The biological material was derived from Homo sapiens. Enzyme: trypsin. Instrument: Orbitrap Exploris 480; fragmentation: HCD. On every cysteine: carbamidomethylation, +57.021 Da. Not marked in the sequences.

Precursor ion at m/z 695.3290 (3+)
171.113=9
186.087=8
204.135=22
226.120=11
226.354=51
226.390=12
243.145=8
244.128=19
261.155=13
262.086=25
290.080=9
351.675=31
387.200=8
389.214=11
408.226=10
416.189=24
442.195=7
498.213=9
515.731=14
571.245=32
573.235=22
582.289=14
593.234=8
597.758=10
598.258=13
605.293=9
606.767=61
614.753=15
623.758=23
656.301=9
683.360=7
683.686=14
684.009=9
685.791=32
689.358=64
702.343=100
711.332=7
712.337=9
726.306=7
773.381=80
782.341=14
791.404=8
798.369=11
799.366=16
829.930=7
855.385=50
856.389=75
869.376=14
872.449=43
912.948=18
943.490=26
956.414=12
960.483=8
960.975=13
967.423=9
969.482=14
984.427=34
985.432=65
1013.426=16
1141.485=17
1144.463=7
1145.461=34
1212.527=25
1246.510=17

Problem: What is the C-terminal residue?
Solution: Lysine [K].

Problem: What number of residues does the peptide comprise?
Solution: It has 22 residues.

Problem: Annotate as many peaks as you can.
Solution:
* 261.155 = y2
* 389.214 = y4
* 605.293 = y6
* 702.343 = y7
* 351.675 = y7²⁺
* 773.381 = y8
* 872.449 = y9
* 943.490 = y10
* 912.948 = y19²⁺
* 416.189 = b4
* 782.341 = b8
* 869.376 = b9
* 956.414 = b10
* 1013.426 = b11
* 1141.485 = b12
* 571.245 = b12²⁺
* 1212.527 = b13
* 606.767 = b13²⁺
* 656.301 = b14²⁺
* 243.145 = y2-H2O
* 244.128 = y2-NH3
* 498.213 = b11-H2O²⁺
* 597.758 = b13-H2O²⁺
* 598.258 = b13-NH3²⁺
* 985.432 = a11
* 171.113 = internal-AV
* 186.087 = internal-GQ
* 442.195 = internal-PSEGA

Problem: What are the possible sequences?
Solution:
1) DSGRPPGDSSGQAVAPSEGANK [0.99]
Probably mixed in: AATCEGSESSGFGK, charge 2, m/z 694.30; its peaks: y2 204.135, y4 408.226, y6 582.289, y7 711.332, y8 798.369, y9 855.385, y10 984.427, y11 1144.463